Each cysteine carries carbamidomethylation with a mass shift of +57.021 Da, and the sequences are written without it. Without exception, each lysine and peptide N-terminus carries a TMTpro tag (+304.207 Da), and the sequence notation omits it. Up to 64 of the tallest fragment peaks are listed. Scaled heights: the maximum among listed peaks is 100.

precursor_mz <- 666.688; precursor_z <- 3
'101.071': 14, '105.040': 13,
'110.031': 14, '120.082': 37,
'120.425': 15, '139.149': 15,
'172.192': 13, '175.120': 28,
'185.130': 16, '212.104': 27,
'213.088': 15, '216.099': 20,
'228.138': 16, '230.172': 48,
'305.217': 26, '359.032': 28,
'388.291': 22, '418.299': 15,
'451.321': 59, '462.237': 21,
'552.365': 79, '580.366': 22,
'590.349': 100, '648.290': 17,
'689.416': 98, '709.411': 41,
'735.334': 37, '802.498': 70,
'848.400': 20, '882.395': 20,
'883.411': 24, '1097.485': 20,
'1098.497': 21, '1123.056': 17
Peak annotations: b3 590.35, b4 689.42, b5 802.50, immonium F 120.08, y7 735.33, y1 175.12, whole tag 305.22, y10 isotope 1098.50, y4 462.24, y10 1097.49, y8 882.40, int(SQ) 216.10, y6 648.29, b1 418.30, immonium Q 101.07
Possible peptides:
1) IGDVLVSQFSGESAER, firm
PTMs: only the fixed ones; Formula: C80[13C]7H141N21[15N]2O30; Calculated mass: 1997.0390 Da; Explained intensity: 52%; Cleavages seen: 10 of 15; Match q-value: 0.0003; From protein: A-kinase anchor protein 13 (Akap13, E9Q394); Protein positions: 2040-2055; Residues the ladder does not order: G2-D3, S7-Q8, G11-E12, S13-E15

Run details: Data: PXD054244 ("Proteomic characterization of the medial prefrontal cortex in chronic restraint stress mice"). Sample: Mus musculus. The sample: material: medial prefrontal cortex. Cleavage enzyme: trypsin. Instrument: Orbitrap Fusion Lumos.